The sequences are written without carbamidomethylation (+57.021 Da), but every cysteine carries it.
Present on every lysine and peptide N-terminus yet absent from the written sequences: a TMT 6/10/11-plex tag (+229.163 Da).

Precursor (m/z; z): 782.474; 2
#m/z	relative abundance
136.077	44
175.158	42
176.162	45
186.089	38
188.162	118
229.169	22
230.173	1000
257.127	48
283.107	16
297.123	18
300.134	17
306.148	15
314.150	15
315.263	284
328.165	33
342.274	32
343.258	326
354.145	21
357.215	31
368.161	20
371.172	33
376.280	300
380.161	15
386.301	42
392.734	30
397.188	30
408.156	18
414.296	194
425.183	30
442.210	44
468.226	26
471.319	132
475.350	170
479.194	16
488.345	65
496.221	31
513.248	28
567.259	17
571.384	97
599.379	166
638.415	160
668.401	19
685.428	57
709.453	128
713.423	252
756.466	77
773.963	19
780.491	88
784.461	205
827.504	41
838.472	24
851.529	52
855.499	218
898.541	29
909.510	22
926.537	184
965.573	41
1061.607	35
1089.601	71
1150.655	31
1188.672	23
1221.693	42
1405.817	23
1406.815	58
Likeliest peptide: IAGQNAAAYVK
How sure: confident, 99%
Formula: C65[13C]8H120N16[15N]2O19 | Calculated monoisotopic mass: 1562.9186 Da | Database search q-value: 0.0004 | Species: Desulfitobacterium hafniense
Assignments: 376.28 y1 | 475.35 y2 | 638.42 y3 | 709.45 y4 | 780.49 y5 | 851.53 y6 | 965.57 y7 | 1150.66 y9 | 1221.69 y10 | 343.26 b1 | 414.30 b2 | 471.32 b3 | 599.38 b4 | 713.42 b5 | 784.46 b6 | 855.50 b7 | 926.54 b8 | 1089.60 b9 | 1188.67 b10 | 838.47 b7-NH3 | 909.51 b8-NH3 | 315.26 a1 | 386.30 a2 | 571.38 a4 | 685.43 a5 | 756.47 a6 | 827.50 a7 | 898.54 a8 | 1061.61 a9 | 773.96 precursor-NH3²⁺ | 186.09 internal GQ | 257.13 internal AGQ | 300.13 internal GQN | 306.15 internal AAY | 314.15 internal QNA | 328.17 internal NAAA | 371.17 internal AGQN | 136.08 imm. Y | 230.17 tag ion

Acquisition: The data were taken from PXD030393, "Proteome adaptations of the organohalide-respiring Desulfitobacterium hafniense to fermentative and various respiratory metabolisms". Taxonomy: Desulfitobacterium hafniense DCB-2. Experimental condition: strain: DCB-2; material: cells; extract: OFF-Gel peptide fraction; fraction: 12. Protein digestion was performed with trypsin. Recorded with HCD fragmentation (instrument: Orbitrap Fusion Lumos).